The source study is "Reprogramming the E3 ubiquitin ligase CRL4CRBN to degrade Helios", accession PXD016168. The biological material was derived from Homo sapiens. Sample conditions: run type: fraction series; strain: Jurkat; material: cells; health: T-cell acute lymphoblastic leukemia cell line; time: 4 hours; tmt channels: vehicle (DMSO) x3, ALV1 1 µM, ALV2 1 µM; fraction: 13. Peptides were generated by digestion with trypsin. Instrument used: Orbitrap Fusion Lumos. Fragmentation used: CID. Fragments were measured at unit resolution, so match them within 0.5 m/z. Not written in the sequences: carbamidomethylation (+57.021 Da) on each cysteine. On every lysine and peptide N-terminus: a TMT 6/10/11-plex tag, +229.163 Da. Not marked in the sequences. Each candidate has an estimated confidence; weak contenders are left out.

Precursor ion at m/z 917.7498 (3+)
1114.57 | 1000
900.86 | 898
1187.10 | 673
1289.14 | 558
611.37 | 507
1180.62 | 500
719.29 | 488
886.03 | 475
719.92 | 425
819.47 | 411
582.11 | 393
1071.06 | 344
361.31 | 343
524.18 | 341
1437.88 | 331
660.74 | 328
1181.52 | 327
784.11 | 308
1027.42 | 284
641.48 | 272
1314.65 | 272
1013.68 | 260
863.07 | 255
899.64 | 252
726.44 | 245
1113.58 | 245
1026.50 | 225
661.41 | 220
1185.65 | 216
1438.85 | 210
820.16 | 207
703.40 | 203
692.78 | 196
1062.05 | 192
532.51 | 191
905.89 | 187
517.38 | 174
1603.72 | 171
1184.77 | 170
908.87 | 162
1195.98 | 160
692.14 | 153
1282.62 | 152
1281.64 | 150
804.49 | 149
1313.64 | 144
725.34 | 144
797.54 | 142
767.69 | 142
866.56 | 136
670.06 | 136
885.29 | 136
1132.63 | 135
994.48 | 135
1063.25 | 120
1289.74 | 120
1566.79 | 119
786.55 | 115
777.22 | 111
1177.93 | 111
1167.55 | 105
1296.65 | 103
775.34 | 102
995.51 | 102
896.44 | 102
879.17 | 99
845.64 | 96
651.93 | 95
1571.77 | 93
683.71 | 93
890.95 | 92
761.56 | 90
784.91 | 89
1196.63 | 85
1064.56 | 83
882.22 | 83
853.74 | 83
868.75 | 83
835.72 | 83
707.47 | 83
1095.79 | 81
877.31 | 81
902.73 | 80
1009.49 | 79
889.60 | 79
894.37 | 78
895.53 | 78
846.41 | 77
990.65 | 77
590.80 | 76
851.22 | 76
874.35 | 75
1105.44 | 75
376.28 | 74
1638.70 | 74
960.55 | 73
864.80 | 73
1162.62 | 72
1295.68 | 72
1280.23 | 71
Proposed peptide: YGSGSGQQSVTGVEASDDAN[+0.9840]SYWR (95%)
Mods: deamidation on N20
Calculated mass: 2750.2259 Da
Error: +0.6 ppm
Matched intensity: 47%
Bonds covered: 15 of 23
Protein match: Stromal cell-derived factor 2-like protein 1 (SDF2L1, Q9HCN8)
Residues: 60-83
Species: Homo sapiens
Neutral mass: 2750.228 Da
Residues the ladder does not order: Y1-Q7, S9-V10
Peak identities:
- 1114.57: y9
- 1187.10: b22-H2O²⁺
- 1289.14: b23²⁺
- 611.37: y4
- 719.29: b13²⁺
- 819.47: b15²⁺
- 1071.06: b20²⁺
- 361.31: y2
- 524.18: y3
- 1437.88: b13
- 784.11: b14²⁺
- 1027.42: y8
- 1314.65: y11
- 1013.68: b19²⁺
- 863.07: b16²⁺
- 726.44: y5
- 1185.65: y10
- 1438.85: b13 isotope
- 1062.05: b20-H2O²⁺
- 1282.62: b11 isotope
- 1281.64: b11
- 797.54: y6
- 866.56: b7
- 670.06: b12²⁺
- 994.48: b8
- 1566.79: b14
- 786.55: y14²⁺
- 1167.55: y10-H2O
- 1296.65: y11-H2O
- 995.51: b8 isotope
- 1571.77: y14
- 1064.56: b9-NH3
- 707.47: y12²⁺
- 1009.49: y8-H2O
- 1162.62: b10-H2O
- 1280.23: b23-H2O²⁺